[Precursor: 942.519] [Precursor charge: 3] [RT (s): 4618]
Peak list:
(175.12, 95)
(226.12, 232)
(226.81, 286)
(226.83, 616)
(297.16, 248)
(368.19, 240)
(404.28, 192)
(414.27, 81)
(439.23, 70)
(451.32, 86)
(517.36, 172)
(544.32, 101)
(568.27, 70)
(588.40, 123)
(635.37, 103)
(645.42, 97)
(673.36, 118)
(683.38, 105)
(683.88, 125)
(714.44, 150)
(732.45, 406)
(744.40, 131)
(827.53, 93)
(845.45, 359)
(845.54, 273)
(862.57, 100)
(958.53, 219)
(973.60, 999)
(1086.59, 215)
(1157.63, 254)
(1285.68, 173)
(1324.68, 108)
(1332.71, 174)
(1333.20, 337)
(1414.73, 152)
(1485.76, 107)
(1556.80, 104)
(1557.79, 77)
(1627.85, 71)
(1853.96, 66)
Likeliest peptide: (tmtpro)-VLAGSLQPQAAAEQAQITAEQQIR (99%)
Modifications: a TMTpro tag on the N-terminus | Calculated mass: 2824.5368 Da | Share of listed intensity explained: 71% | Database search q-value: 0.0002 | Protein: Maltose/maltodextrin transport permease homologue (malF, Q6MNM0) | Residues: 379-402 | Measured neutral mass: 2824.535 Da | Residues whose order the peaks leave open: P8-Q9, Q21-I23
Matched peaks: y1 175.12, int(QP) 226.12, int(PQA) 297.16, int(PQAA) 368.19, b1 404.28, int(PQAAA) 439.23, b2 517.36, y4 544.32, int(PQAAAE) 568.27, b3 588.40, b4 645.42, y5 673.36, b5-H2O 714.44, b5 732.45, y6 744.40, b6-H2O 827.53, y7 845.45, b6 845.54, y8 958.53, b7 973.60, y9 1086.59, y10 1157.63, y11 1285.68, y12 1414.73, y13 1485.76, y14 1556.80, y15 1627.85

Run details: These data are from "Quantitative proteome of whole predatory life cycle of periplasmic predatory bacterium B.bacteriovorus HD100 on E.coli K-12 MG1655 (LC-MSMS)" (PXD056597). Sample species: Bdellovibrio bacteriovorus HD100. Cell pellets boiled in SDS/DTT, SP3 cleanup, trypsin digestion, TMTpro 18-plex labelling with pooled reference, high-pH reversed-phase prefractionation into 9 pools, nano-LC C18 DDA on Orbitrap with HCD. The sample: strain: HD100 and K-12 MG1655; material: cell pellet; genotype: wild type; medium: Ca/HEPES buffer. Enzyme used for proteolysis: trypsin. Run on Orbitrap Fusion Lumos.